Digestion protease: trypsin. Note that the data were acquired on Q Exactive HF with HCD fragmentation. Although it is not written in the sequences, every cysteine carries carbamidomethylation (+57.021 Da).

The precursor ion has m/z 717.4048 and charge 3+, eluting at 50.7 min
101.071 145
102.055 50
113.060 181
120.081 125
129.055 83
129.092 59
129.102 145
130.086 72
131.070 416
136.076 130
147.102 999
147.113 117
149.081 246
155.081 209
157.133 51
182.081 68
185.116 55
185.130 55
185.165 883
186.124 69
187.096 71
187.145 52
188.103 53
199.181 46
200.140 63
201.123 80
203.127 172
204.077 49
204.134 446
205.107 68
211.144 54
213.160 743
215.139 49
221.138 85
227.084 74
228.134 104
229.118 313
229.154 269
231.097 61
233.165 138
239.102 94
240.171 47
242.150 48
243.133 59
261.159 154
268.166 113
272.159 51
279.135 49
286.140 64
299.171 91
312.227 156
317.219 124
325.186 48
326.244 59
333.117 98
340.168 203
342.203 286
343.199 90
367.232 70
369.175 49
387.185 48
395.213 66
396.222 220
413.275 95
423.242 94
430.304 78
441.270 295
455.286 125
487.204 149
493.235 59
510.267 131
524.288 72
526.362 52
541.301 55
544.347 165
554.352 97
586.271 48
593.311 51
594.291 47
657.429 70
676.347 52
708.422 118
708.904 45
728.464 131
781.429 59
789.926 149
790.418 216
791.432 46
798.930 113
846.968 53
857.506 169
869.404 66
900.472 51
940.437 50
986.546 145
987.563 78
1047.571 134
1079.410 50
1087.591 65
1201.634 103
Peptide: VIVELPGLQNTEEAINLIGK, probability 0.99
PTMs: none | Formula: C96H164N24O31 | Calculated monoisotopic mass: 2149.1994 Da | Precursor error: -3.2 ppm | Matched intensity: 46% | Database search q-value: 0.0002
Matched peaks:
imm. Q	101.071
imm. E	102.055
y1-H2O	129.102
y1-NH3	130.086
y1	147.113
a2	185.165
y2-H2O	186.124
y2	204.134
b2	213.160
int(LPG)	268.166
int(GLQ)	299.171
b3	312.227
y3	317.219
int(IVE)	342.203
int(PGLQ)	396.222
y4-NH3	413.275
y4	430.304
b4	441.270
int(IVEL)	455.286
int(PGLQN)	510.267
a5	526.362
y5	544.347
b5	554.352
y6	657.429
b7	708.422
y7	728.464
y15-H2O 2+	789.926
y15-NH3 2+	790.418
y15 2+	798.930
y16-NH3 2+	846.968
y8	857.506
y9	986.546
y10	1087.591
y11	1201.634